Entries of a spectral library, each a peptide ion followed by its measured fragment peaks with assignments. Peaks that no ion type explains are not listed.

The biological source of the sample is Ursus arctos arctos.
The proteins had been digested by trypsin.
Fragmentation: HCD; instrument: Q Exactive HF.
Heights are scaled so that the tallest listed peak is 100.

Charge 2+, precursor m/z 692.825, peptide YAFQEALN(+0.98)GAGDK
moz 101.0718; y 8.93; id imm. Q
moz 120.0814; y 100.00; id imm. F
moz 129.1028; y 20.07; id y1-H2O
moz 130.0866; y 7.04; id y1-NH3
moz 136.0762; y 66.85; id imm. Y
moz 147.1133; y 12.79; id y1
moz 191.1185; y 8.18; id int(AF-CO)
moz 207.1136; y 53.81; id a2
moz 219.1135; y 7.43; id int(AF)
moz 235.1084; y 59.13; id b2
moz 258.1093; y 6.90; id int(QE)
moz 262.1406; y 5.24; id y2
moz 276.1351; y 36.47; id int(FQ)
moz 301.1162; y 4.10; id int(N(+0.98)GAG)
moz 319.1627; y 14.65; id y3
moz 329.1467; y 6.04; id int(QEA)
moz 347.1747; y 4.24; id int(AFQ)
moz 382.1770; y 8.54; id b3
moz 390.1996; y 13.64; id y4
moz 405.1779; y 9.38; id int(FQE)
moz 447.2213; y 61.62; id y5
moz 476.2145; y 6.58; id int(AFQE)
moz 493.2348; y 16.94; id y10-H2O²⁺
moz 544.2350; y 6.95; id y6-H2O
moz 545.2216; y 5.42; id y6-NH3
moz 562.2488; y 100.00; id y6
moz 657.3228; y 4.82; id y7-H2O
moz 675.3330; y 39.06; id y7
moz 746.3708; y 49.17; id y8
moz 857.4020; y 15.75; id y9-H2O
moz 875.4137; y 56.64; id y9
moz 985.4665; y 5.36; id y10-H2O
moz 986.4458; y 31.57; id y10-NH3
moz 1003.4742; y 13.12; id y10
moz 1150.5411; y 16.85; id y11
moz 1221.5825; y 5.76; id y12
How sure: near certain, 99%

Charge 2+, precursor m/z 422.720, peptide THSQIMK
moz 60.0453; y 8.04; id imm. S
moz 74.0606; y 23.82; id a1
moz 84.0449; y 19.01; id imm. Q-NH3
moz 84.0812; y 75.39; id imm. K-NH3
moz 86.0969; y 59.77; id imm. L/I
moz 101.1081; y 9.50; id imm. K
moz 104.0532; y 63.96; id imm. M
moz 110.0713; y 63.18; id imm. H
moz 129.1024; y 86.28; id y1-H2O
moz 130.0862; y 61.43; id y1-NH3
moz 147.1126; y 87.35; id y1
moz 207.0883; y 15.39; id int(HS-H2O)
moz 211.1194; y 17.91; id a2
moz 216.0986; y 45.70; id int(SQ)
moz 225.0976; y 9.19; id int(HS)
moz 239.1131; y 100.00; id b2
moz 260.1431; y 10.03; id y2-H2O
moz 278.1523; y 54.88; id y2
moz 308.1359; y 12.65; id b3-H2O
moz 329.1815; y 37.13; id int(SQI)
moz 363.1910; y 31.98; id y6-H2O²⁺
moz 372.1965; y 59.42; id y6²⁺
moz 391.2400; y 15.69; id y3
moz 413.7156; y 21.11; id p-H2O²⁺
moz 436.1944; y 21.20; id b4-H2O
moz 454.2016; y 56.15; id b4
moz 466.2403; y 15.49; id int(HSQI)
moz 539.2913; y 12.90; id a5
moz 549.2731; y 14.23; id b5-H2O
moz 567.2867; y 30.96; id b5
moz 606.3290; y 55.76; id y5
How sure: near certain, 98%

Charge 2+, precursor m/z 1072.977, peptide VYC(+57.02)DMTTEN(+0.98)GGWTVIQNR
moz 175.1197; y 12.73; id y1
moz 235.1448; y 28.78; id a2
moz 247.0754; y 2.82; id int(DM)
moz 263.1402; y 19.04; id b2
moz 272.1361; y 5.81; id y2-NH3
moz 276.0659; y 34.52; id int(C(+57.02)D)
moz 289.1629; y 16.30; id y2
moz 324.1029; y 8.20; id int(YC(+57.02))
moz 348.1212; y 6.54; id int(DMT)
moz 399.2131; y 3.81; id y3-H2O
moz 400.1939; y 6.43; id y3-NH3
moz 407.1059; y 17.82; id int(C(+57.02)DM)
moz 417.2216; y 51.42; id y3
moz 423.1703; y 10.16; id b3
moz 439.1292; y 28.96; id int(YC(+57.02)D)
moz 508.1549; y 6.80; id int(C(+57.02)DMT)
moz 513.2784; y 4.25; id y4-NH3
moz 530.3060; y 62.70; id y4
moz 538.1978; y 20.78; id b4
moz 570.1707; y 4.96; id int(YC(+57.02)DM)
moz 629.3749; y 21.88; id y5
moz 669.2393; y 5.28; id b5
moz 730.4226; y 37.01; id y6
moz 752.2772; y 5.35; id b6-H2O
moz 770.2864; y 3.52; id b6
moz 853.3226; y 3.46; id b7-H2O
moz 916.5048; y 14.23; id y7
moz 973.5254; y 27.42; id y8
moz 982.3629; y 2.78; id b8-H2O
moz 1013.5182; y 4.69; id y9-NH3
moz 1030.5464; y 100.00; id y9
moz 1128.5455; y 7.84; id y10-NH3
moz 1145.5737; y 96.24; id y10
moz 1256.6097; y 9.30; id y11-H2O
moz 1274.6152; y 54.35; id y11
moz 1357.6533; y 6.09; id y12-H2O
moz 1358.6283; y 4.90; id y12-NH3
moz 1375.6646; y 70.26; id y12
moz 1458.7013; y 7.48; id y13-H2O
moz 1476.7126; y 63.77; id y13
moz 1589.7429; y 2.69; id y14-H2O
moz 1607.7549; y 19.15; id y14
moz 1704.7584; y 3.60; id y15-H2O
moz 1722.7795; y 22.83; id y15
moz 1882.8276; y 9.16; id y16
How sure: near certain, 99%

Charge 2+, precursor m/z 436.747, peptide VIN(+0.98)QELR
moz 72.0816; y 25.20; id imm. V
moz 84.0455; y 2.05; id imm. E-H2O
moz 86.0973; y 100.00; id imm. L/I
moz 102.0555; y 1.98; id imm. E
moz 158.0932; y 1.27; id y1-NH3
moz 175.1197; y 5.47; id y1
moz 185.1656; y 29.17; id a2
moz 213.1611; y 3.23; id b2
moz 288.2035; y 5.40; id y2
moz 328.1828; y 2.40; id b3
moz 373.1380; y 1.63; id int(N(+0.98)QE)
moz 417.2475; y 1.73; id y3
moz 545.3081; y 10.72; id y4
moz 643.3096; y 3.50; id y5-NH3
moz 660.3336; y 26.03; id y5
moz 773.4160; y 2.26; id y6
How sure: near certain, 99%